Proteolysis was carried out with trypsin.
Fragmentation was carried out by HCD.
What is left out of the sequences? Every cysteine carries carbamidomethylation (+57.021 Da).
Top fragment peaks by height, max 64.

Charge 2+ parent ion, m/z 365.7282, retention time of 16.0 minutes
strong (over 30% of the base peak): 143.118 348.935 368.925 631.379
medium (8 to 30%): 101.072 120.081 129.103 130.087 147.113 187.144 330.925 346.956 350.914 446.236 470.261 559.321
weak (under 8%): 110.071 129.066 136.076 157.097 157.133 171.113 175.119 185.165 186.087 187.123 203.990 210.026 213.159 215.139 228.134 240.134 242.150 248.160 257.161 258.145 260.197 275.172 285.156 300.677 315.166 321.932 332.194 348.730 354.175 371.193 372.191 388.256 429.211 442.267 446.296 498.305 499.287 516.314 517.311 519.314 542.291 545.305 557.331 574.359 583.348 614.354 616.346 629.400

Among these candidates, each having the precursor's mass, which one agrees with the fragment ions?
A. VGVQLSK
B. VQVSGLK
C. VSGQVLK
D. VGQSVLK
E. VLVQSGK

D; VGQSVLK.

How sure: 0.99
Peak assignments:
147.11,y1 +K
260.20,y2 +L
446.30,y4 +SV
574.36,y5 +Q
631.38,y6 +G
157.10,b2 +VG
285.16,b3 +Q
372.19,b4 +S
130.09,y1-17
215.14,y4-17^2
557.33,y5-17
614.35,y6-17
354.18,b4-18
129.10,a2
257.16,a3
315.17,internal-QSV
101.07,immonium Q